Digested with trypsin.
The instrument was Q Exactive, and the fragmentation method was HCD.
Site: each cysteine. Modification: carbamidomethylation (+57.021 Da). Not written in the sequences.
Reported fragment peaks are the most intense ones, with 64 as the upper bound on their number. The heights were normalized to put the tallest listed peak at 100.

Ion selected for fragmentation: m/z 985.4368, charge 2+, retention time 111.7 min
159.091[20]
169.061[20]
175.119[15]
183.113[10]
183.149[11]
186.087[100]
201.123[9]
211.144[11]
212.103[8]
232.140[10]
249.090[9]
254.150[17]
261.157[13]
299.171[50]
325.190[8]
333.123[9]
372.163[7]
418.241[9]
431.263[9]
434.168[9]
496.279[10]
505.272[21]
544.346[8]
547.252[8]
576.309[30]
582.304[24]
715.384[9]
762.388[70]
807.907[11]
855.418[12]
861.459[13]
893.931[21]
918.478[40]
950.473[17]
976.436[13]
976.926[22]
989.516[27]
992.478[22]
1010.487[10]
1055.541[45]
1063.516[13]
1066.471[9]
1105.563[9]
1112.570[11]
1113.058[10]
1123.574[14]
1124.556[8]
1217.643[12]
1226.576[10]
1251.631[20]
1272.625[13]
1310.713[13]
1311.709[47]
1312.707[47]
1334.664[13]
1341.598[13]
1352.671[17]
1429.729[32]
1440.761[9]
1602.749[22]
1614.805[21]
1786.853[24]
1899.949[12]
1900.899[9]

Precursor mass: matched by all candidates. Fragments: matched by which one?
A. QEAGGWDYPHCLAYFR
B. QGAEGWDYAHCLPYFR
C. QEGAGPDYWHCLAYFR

The answer is QGAEGWDYAHCLPYFR, option B.

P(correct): 99%
Peak labels: 159.091 Imm-W | 169.061 b2-NH3 | 175.119 y1 | 186.087 b2 | 582.304 y4 | 855.418 y6 | 976.436 prec-H2O²⁺ | 976.926 prec-NH3²⁺ | 992.478 y7 | 1063.516 y8 | 1226.576 y9 | 1341.598 y10